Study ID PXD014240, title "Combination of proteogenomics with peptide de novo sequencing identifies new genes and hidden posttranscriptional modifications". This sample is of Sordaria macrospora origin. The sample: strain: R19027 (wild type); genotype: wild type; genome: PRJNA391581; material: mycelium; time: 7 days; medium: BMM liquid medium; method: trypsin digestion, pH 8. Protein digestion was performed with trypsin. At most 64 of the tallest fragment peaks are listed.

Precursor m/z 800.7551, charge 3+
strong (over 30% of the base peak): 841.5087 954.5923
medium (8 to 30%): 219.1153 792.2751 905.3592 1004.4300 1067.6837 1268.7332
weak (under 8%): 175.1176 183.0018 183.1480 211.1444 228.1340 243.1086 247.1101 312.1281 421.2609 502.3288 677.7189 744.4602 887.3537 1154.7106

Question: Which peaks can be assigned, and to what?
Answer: 175.1176 = y1, 183.1480 = internal-LP-CO, 211.1444 = internal-LP, 219.1153 = a2, 228.1340 = internal-VQ, 243.1086 = internal-QN, 247.1101 = b2, 421.2609 = y7++, 502.3288 = y4, 744.4602 = y6, 792.2751 = b6, 841.5087 = y7, 887.3537 = b7-H2O, 905.3592 = b7, 954.5923 = y8, 1004.4300 = b8, 1067.6837 = y9, 1154.7106 = y10, 1268.7332 = y11

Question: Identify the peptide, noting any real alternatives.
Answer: M(ox)VWDEDLVQNSILPLETLIR
Estimated confidence: very high

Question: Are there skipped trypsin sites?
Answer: Count: 0.